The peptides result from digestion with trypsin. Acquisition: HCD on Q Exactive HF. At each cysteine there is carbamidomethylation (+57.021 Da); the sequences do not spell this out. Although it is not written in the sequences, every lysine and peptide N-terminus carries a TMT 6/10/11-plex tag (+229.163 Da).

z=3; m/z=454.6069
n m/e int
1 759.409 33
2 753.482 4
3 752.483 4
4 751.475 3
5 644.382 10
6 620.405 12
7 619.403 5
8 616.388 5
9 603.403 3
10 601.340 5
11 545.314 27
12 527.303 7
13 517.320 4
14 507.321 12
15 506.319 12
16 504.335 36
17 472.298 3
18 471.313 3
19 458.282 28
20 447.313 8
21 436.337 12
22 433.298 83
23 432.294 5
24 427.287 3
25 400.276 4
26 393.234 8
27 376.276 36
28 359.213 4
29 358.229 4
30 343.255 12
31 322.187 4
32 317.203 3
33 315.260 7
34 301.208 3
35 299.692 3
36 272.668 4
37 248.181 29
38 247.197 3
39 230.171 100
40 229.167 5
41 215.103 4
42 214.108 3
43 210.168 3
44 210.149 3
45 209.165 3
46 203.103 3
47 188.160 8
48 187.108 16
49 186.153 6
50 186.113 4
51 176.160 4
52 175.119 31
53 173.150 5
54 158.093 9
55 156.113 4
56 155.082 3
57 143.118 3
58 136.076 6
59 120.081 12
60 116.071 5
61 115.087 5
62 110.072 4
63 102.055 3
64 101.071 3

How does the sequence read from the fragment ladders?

The precursor, m/z 454.6069 with charge state 3+, has neutral mass 1360.799 Da.

y ladder from the C-terminus, baseline water + proton = 19.018:
y1 376.276: +357.258 = K(+229.16)
y2 433.298: +57.022 = G
y3 504.335: +71.037 = A
y4 603.403: +99.068 = V
From the last y ion to the whole peptide (MH+): 758.40 = a stretch that the mass alone does not identify

b ladder from the N-terminus, baseline proton = 1.007:
b1 343.255: +342.248 = L/I with the terminal +229.16
b2 458.282: +115.027 = D
b3 545.314: +87.032 = S
b4 644.382: +99.068 = V
b5 759.409: +115.027 = D

The peptide matched here is LDSVDVAGK; its mass is calculated as 1360.797 Da. Caveat: nothing in these steps tells L from I.

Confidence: very strong
Interpreted peaks: y1 = 376.276, y2 = 433.298, y3 = 504.335, y4 = 603.403, b1 = 343.255, b2 = 458.282, b3 = 545.314, b4 = 644.382, b5 = 759.409, b3-H2O = 527.303, a1 = 315.260, a3 = 517.320, a4 = 616.388, internal SV = 187.108, internal VD = 215.103, intact tag = 230.171